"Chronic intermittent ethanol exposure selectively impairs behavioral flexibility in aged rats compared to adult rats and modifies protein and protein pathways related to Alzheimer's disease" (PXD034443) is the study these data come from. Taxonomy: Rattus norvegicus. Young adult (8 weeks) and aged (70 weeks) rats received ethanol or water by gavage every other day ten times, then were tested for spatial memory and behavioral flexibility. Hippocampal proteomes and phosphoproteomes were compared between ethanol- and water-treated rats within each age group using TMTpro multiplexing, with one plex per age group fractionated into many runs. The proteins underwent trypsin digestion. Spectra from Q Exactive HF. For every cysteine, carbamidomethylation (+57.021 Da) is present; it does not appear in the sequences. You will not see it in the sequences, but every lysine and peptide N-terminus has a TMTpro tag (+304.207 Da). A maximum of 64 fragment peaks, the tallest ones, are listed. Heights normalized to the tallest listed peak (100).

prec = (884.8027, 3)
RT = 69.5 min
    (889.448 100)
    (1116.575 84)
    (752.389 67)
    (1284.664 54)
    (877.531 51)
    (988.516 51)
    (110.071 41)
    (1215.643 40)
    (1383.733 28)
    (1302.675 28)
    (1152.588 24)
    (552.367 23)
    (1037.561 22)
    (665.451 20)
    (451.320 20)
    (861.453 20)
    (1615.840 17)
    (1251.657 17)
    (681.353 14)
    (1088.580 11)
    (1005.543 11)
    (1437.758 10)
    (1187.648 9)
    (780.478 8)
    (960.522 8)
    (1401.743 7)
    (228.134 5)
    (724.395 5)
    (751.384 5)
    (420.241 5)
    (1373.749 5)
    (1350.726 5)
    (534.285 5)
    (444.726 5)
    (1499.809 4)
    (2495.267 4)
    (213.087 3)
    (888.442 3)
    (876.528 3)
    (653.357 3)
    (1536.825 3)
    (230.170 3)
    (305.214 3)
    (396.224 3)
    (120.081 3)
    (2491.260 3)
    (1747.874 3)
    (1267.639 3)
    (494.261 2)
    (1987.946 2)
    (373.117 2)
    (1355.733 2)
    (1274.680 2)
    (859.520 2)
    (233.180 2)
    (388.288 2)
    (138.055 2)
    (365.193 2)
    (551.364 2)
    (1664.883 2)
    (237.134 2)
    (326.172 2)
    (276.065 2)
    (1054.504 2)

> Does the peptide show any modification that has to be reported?
No.

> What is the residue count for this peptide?
Length: 18 residues.

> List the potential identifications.
DNFAHVQVSVVDCPDLTK (confidence 99%)

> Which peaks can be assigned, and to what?
110.071 = imm H, 120.081 = imm F, 213.087 = PD internal, 228.134 = VQ internal, 237.134 = HV internal, 276.065 = DC internal, 305.214 = intact tag, 326.172 = PDL internal, 365.193 = HVQ internal, 373.117 = DCP internal, 420.241 = b1+, 451.320 = y1+, 534.285 = b2+, 552.367 = y2+, 653.357 = a3+, 665.451 = y3+, 681.353 = b3+, 724.395 = a4+, 752.389 = b4+, 780.478 = y4+, 859.520 = y5-H2O+, 861.453 = a5+, 877.531 = y5+, 888.442 = b13++, 889.448 = b5+, 960.522 = a6+, 988.516 = b6+, 1037.561 = y6+, 1088.580 = a7+, 1116.575 = b7+, 1152.588 = y7+, 1187.648 = a8+, 1215.643 = b8+, 1251.657 = y8+, 1274.680 = a9+, 1284.664 = b9-H2O+, 1302.675 = b9+, 1350.726 = y9+, 1373.749 = a10+, 1383.733 = b10-H2O+, 1401.743 = b10+, 1437.758 = y10+, 1536.825 = y11+, 1615.840 = b12+, 1664.883 = y12+, 1987.946 = b15+

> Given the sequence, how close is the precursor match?
Referenced to the computed m/z of 884.8031, the error is -0.4 ppm.